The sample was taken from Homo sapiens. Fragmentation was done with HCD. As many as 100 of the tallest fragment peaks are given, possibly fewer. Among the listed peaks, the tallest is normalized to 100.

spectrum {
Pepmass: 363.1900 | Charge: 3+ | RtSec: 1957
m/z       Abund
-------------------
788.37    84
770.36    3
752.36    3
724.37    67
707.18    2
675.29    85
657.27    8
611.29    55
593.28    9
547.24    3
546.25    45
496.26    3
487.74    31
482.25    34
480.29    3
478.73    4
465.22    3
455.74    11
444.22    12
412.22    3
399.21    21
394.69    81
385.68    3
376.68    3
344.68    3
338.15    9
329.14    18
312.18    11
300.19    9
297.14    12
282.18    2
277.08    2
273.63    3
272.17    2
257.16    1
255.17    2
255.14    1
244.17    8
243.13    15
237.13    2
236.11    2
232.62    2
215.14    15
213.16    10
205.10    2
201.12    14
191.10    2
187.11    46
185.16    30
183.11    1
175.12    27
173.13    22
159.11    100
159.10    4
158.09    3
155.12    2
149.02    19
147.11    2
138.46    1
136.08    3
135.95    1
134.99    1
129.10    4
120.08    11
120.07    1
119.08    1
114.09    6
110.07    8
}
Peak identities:
175.12 → y1 +R
312.18 → y2 +H
399.21 → y3 +S
546.25 → y4 +M[Oxidation]
273.63 → y4 2+
675.29 → y5 +E
338.15 → y5 2+
788.37 → y6 +L
394.69 → y6 2+
444.22 → y7 2+ +V
487.74 → y8 2+ +S
201.12 → b2 +IS
300.19 → b3 +V
158.09 → y1-NH3
191.10 → y3-H2O 2+
482.25 → y4-CH4SO
611.29 → y5-CH4SO
657.27 → y5-H2O
329.14 → y5-H2O 2+
724.37 → y6-CH4SO
770.36 → y6-H2O
385.68 → y6-H2O 2+
412.22 → y7-CH4SO 2+
455.74 → y8-CH4SO 2+
478.73 → y8-H2O 2+
183.11 → b2-H2O
282.18 → b3-H2O
173.13 → a2
159.11 → internal SV-CO
185.16 → internal VL-CO
187.11 → internal SV
213.16 → internal VL
215.14 → internal LE-CO
243.13 → internal LE
277.08 → internal EM[Oxidation]
110.07 → imm. H
Peptide: ISVLEM[Oxidation]SHR (confidence 99%)
Elemental formula: C45H78N14O15S
Precursor error: -0.9 ppm
Bond coverage: 8 of 8
Source protein: Phosphoserine aminotransferase (PSAT1, Q9Y617)
Residues: 37-45
Taxon: Homo sapiens
Order taken from the database: none